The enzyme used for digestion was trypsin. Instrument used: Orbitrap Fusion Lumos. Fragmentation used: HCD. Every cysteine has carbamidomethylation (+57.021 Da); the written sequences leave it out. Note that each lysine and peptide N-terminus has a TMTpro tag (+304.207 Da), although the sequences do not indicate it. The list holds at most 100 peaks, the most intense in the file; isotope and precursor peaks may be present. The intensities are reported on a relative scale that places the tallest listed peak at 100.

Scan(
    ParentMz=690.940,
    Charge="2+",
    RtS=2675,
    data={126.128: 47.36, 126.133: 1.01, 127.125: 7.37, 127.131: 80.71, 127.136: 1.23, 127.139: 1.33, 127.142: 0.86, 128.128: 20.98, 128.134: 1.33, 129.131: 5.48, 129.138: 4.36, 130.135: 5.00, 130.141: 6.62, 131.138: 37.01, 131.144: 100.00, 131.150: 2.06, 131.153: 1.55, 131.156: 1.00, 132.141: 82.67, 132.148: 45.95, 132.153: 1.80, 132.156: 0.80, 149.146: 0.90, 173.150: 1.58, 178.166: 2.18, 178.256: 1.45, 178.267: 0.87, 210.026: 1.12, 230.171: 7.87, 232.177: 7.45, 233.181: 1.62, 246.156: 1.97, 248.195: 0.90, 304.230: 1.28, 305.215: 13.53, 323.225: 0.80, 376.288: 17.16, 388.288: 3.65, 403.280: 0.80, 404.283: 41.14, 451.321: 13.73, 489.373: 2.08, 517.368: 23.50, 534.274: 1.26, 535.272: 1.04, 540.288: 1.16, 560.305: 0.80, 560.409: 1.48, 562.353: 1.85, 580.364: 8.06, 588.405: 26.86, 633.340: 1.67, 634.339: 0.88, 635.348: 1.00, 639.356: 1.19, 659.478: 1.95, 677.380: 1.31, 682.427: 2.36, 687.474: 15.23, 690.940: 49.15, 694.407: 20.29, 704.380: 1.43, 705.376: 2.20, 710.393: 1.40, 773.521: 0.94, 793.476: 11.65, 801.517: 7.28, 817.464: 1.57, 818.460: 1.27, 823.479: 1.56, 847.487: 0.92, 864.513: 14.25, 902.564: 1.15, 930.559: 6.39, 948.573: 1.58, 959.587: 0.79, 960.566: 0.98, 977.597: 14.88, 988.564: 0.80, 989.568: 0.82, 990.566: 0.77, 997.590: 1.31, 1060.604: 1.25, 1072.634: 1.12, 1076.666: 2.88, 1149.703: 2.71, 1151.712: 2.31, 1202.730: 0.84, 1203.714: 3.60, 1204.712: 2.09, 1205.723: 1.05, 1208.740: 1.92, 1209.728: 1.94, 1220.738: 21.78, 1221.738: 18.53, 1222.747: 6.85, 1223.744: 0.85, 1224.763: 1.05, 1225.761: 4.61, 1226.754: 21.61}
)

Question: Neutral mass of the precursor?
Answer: Subtract 1.00728 from the m/z and multiply the result by 2: 1379.865 Da.

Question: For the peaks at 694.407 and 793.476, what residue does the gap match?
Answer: The spacing comes out at 99.069. That corresponds to valine (V), residue mass 99.068.

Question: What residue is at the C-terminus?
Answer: Lysine, K.

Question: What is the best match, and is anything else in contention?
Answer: VIAVNEK
Conf.: confident

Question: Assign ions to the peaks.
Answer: 451.321 y1, 580.364 y2, 694.407 y3, 793.476 y4, 864.513 y5, 977.597 y6, 404.283 b1, 517.368 b2, 588.405 b3, 687.474 b4, 801.517 b5, 930.559 b6, 562.353 y2-H2O, 677.380 y3-NH3, 847.487 y5-NH3, 959.587 y6-H2O, 960.566 y6-NH3, 376.288 a1, 489.373 a2, 560.409 a3, 659.478 a4, 773.521 a5, 902.564 a6, 682.427 precursor-NH3++, 690.940 precursor++, 305.215 tag ion, 126.128 reporter ion, 126.133 reporter ion, 127.125 reporter ion, 127.131 reporter ion, 127.136 reporter ion, 127.139 reporter ion, 128.128 reporter ion, 128.134 reporter ion, 129.131 reporter ion, 129.138 reporter ion, 130.135 reporter ion, 130.141 reporter ion, 131.138 reporter ion, 131.144 reporter ion, 131.150 reporter ion, 132.141 reporter ion, 132.148 reporter ion, 132.153 reporter ion

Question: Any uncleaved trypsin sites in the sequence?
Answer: Missed cleavages: none.

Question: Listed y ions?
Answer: y1, y2, y3, y4, y5 and y6.